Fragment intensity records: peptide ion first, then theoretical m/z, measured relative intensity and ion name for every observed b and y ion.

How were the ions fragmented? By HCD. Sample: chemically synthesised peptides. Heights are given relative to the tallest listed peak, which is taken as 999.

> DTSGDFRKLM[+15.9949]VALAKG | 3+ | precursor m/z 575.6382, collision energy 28
204.134 194 y2+
217.082 331 b2+
275.171 62 y3+
361.135 18 b4+
388.255 32 y4+
459.293 59 y5+
476.162 34 b5+
510.759 28 b9++
558.361 28 y6+
584.277 28 b10++
625.376 157 y11++
633.811 33 b11++
669.330 93 b12++
682.890 70 y12++
711.400 291 y13++
725.872 160 b13++
754.916 999 y14++
761.390 362 b14++
805.440 26 y15++
907.427 32 b8+

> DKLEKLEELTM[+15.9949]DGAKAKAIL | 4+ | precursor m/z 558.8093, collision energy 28
132.102 221 y1+
244.129 202 b2+
245.186 72 y2+
357.213 69 b3+
364.221 57 b6++
386.258 467 y8++
428.742 52 b7++
486.256 105 b4+
493.264 115 b8++
515.355 42 y5+
517.289 51 y10++
540.296 81 y15+++
549.806 132 b9++
567.813 194 y11++
582.994 140 y16+++
600.330 69 b10++
614.351 84 b5+
624.355 146 y12++
626.008 234 y17+++
639.671 68 b17+++
663.350 209 b18+++
663.703 999 y18+++
673.847 41 b11++
688.876 162 y13++
701.045 100 b19+++
731.361 104 b12++
753.398 117 y14++
809.940 57 y15++

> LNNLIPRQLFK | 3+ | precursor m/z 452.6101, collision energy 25
147.113 58 y1+
228.134 235 b2+
294.181 37 y2+
342.177 114 b3+
346.216 5 y5++
394.742 255 y6++
407.265 6 y3+
451.285 210 y7++
455.261 38 b4+
475.283 8 b8++
507.827 145 y8++
531.825 2 b9++
564.848 772 y9++
568.345 5 b5+
621.870 999 y10++
691.425 5 y5+
788.478 244 y6+
901.562 48 y7+
949.558 16 b8+
1014.646 14 y8+

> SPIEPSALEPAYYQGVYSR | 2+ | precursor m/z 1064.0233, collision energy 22
175.119 21 y1+
185.092 56 b2+
262.151 33 y2+
298.176 139 b3+
425.214 150 y3+
427.219 885 b4+
524.271 54 b5+
524.283 54 y4+
581.304 82 y5+
611.304 47 b6+
682.341 184 b7+
709.363 65 y6+
795.425 260 b8+
850.918 866 y15++
872.426 116 y7+
915.439 277 y16++
924.467 662 b9+
971.981 57 y17++
1020.507 51 y18++
1035.489 57 y8+
1092.557 47 b11+
1106.526 30 y9+
1203.579 999 y10+
1255.620 59 b12+
1332.622 370 y11+
1418.684 37 b13+
1445.706 206 y12+
1516.743 48 y13+
1546.742 22 b14+
1603.764 43 b15+
1603.775 43 y14+
1700.828 692 y15+
1702.832 61 b16+
1829.870 64 y16+

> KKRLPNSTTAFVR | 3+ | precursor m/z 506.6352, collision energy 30
129.102 280 b2++
175.119 140 y1+
257.197 10 b2+
263.695 18 b4++
274.187 40 y2+
297.174 36 y5++
312.221 26 b5++
347.698 38 y6++
369.243 157 b6++
412.759 161 b7++
421.256 263 y3+
463.283 347 b8++
492.293 556 y4+
496.762 72 y9++
513.806 175 b9++
526.382 35 b4+
549.325 150 b10++
593.341 740 y5+
622.859 131 b11++
631.354 309 y11++
672.393 79 b12++
694.388 262 y6+
695.402 999 y12++
737.478 55 b6+
781.420 206 y7+
824.510 19 b7+
895.463 43 y8+
992.516 19 y9+

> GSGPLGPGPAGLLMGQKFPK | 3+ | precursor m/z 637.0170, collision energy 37
147.113 535 y1+
244.166 999 y2+
299.135 226 b4+
391.234 400 y3+
412.219 151 b5+
418.228 104 y7++
469.241 194 b6+
519.329 115 y4+
623.315 437 b8+
647.388 392 y5+
704.409 536 y6+
720.905 149 y14++
749.416 228 y15++
835.449 584 y7+
848.426 356 b11+
948.534 319 y8+
961.510 422 b12+
1061.618 82 y9+
1118.639 207 y10+
1189.676 113 y11+
1343.750 89 y13+

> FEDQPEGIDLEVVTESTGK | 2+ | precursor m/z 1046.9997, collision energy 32
204.134 99 y2+
277.118 774 b2+
305.182 92 y3+
392.145 487 b3+
392.214 266 y4+
520.204 235 b4+
521.257 170 y5+
622.304 412 y6+
721.373 352 y7+
787.401 466 y15++
820.441 280 y8+
949.484 154 y9+
1062.568 268 y10+
1177.595 593 y11+
1290.679 122 y12+
1347.700 404 y13+
1476.743 114 y14+
1573.796 999 y15+

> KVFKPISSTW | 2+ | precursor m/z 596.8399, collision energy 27
205.097 999 y1+
228.171 231 b2+
306.145 683 y2+
375.239 248 b3+
393.177 63 y3+
400.755 18 b7++
444.271 53 b8++
480.209 88 y4+
494.795 384 b9++
503.334 509 b4+
532.792 10 y9++
593.293 17 y5+
600.387 25 b5+
690.346 706 y6+
713.471 269 b6+
800.503 188 b7+
818.441 189 y7+
887.535 356 b8+
965.509 917 y8+
988.583 667 b9+
1064.578 488 y9+

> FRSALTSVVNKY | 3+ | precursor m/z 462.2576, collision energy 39
182.081 249 y1+
196.108 17 b3++
231.627 29 b4++
262.147 36 y4++
304.177 205 b2+
310.176 702 y2+
311.682 5 y5++
338.692 67 b6++
355.198 30 y6++
382.208 11 b7++
391.209 338 b3+
424.219 427 y3+
462.246 999 b4+
523.287 344 y4+
575.330 608 b5+
622.356 67 y5+
676.378 115 b6+
709.388 59 y6+
763.410 190 b7+
810.436 11 y7+
862.478 30 b8+

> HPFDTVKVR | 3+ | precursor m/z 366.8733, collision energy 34
175.119 568 y1+
201.645 24 y3++
235.119 414 b2+
251.179 64 y4++
274.187 407 y2+
301.703 65 y5++
359.216 41 y6++
382.187 75 b3+
402.282 999 y3+
432.751 141 y7++
481.277 168 y8++
497.214 106 b4+
501.351 208 y4+
598.262 79 b5+
602.398 304 y5+
717.425 531 y6+
864.494 462 y7+

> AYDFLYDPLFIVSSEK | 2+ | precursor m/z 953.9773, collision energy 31
147.113 22 y1+
235.108 382 b2+
276.155 15 y2+
350.135 999 b3+
363.187 53 y3+
450.219 264 y4+
497.203 162 b4+
549.288 269 y5+
610.287 128 b5+
662.372 161 y6+
809.440 105 y7+
922.524 36 y8+
1019.577 711 y9+
1134.604 331 y10+
1297.667 430 y11+
1410.751 110 y12+
1557.820 20 y13+
1672.847 11 y14+

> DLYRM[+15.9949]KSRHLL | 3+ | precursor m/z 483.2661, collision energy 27
132.102 212 y1+
229.118 154 b2+
245.186 192 y2+
313.193 46 y5++
382.245 21 y3+
412.210 18 b6++
450.758 20 y7++
455.726 33 b7++
528.808 123 y8++
533.777 91 b8++
538.346 26 y4+
548.283 22 b4+
602.306 539 b9++
610.340 999 y9++
625.378 163 y5+
658.848 288 b10++
666.882 27 y10++
695.318 20 b5+
753.473 16 y6+
823.413 22 b6+

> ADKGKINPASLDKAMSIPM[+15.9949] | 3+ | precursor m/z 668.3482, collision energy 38
166.053 258 y1+
187.071 9 b2+
263.106 999 y2+
315.166 17 b3+
364.208 2 b7++
372.188 26 b4+
376.190 8 y3+
412.735 8 b8++
448.253 13 b9++
491.769 7 b10++
500.283 37 b5+
548.311 7 b11++
605.825 17 b12++
613.367 39 b6+
669.872 12 b13++
705.391 21 b14++
727.410 61 b7+
770.911 7 b15++
814.427 20 b16++
824.462 7 b8+
870.969 5 b17++
895.500 18 b9+
982.532 14 b10+
1095.616 17 b11+
1210.643 24 b12+
1338.738 3 b13+
1409.775 4 b14+